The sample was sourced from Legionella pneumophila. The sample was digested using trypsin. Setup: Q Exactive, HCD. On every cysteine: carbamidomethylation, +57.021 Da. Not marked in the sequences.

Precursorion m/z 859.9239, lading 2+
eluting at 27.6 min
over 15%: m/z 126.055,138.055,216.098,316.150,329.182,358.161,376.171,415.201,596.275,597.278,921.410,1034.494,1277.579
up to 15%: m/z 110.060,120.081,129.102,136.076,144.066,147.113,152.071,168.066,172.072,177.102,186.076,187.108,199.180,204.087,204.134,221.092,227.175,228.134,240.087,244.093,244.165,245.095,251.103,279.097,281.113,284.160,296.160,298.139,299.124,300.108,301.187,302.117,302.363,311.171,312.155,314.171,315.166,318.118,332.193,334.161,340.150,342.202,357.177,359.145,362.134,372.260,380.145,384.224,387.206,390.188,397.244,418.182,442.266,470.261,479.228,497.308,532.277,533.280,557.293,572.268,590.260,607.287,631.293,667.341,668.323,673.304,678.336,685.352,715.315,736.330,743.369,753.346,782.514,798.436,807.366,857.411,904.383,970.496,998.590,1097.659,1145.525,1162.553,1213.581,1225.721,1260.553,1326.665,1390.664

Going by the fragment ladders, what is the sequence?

For precursor m/z 859.9239 and charge 2+: neutral mass 1717.833 Da.

y-ion series, C-terminus onward, starting at 19.018 (water plus a proton):
y1 147.113: +128.095 = K
y2 204.134: +57.021 = G
y3 332.193: +128.059 = Q
y4 479.228: +147.035 = M(+15.99)
y5 607.287: +128.059 = Q
y6 736.330: +129.043 = E
y7 807.366: +71.036 = A
y8 921.410: +114.044 = N
y9 1034.494: +113.084 = L/I
y10 1162.553: +128.059 = Q
y11 1277.579: +115.026 = D
y12 1390.664: +113.085 = L/I
Going from the last y ion to the whole peptide (MH+): 328.18 = residues left unassigned

Start at 1.007 (a proton) and follow the b series from the N-terminus:
b2 216.098: +215.091 = tentatively N + T, or Q + S, order unknown
b3 329.182: +113.084 = L/I
b4 442.266: +113.084 = L/I
b5 557.293: +115.027 = D
b6 685.352: +128.059 = Q
b7 798.436: +113.084 = L/I

Putting the steps together: [gap 215.091]LLDQLNAEQM(+15.99)QGK. This is not a full sequence. L is written for L/I.

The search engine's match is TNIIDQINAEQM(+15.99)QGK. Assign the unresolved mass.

Gap 215.091 -> TN (215.091)
Calculated mass 1717.830 Da; observed 1717.833 Da.

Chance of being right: 99%
Fragment ions:
y1	147.113
y2	204.134
y3	332.193
y4	479.228
y5	607.287
y6	736.330
y7	807.366
y8	921.410
y9	1034.494
y10	1162.553
y11	1277.579
y12	1390.664
b2	216.098
b3	329.182
b4	442.266
b5	557.293
b6	685.352
b7	798.436
y1-H2O	129.102
y2-NH3	187.108
y3-NH3	315.166
y5-NH3	590.260
y8-CH4SO	857.411
y8-NH3	904.383
y9-CH4SO	970.496
y10-NH3	1145.525
y11-CH4SO	1213.581
y11-NH3	1260.553
y12-CH4SO	1326.665
y13-H2O++	743.369
b3-H2O	311.171
b3-NH3	312.155
b6-H2O	667.341
b6-NH3	668.323
a3	301.187
int IID	342.202
int IDQ	357.177
int IIDQ	470.261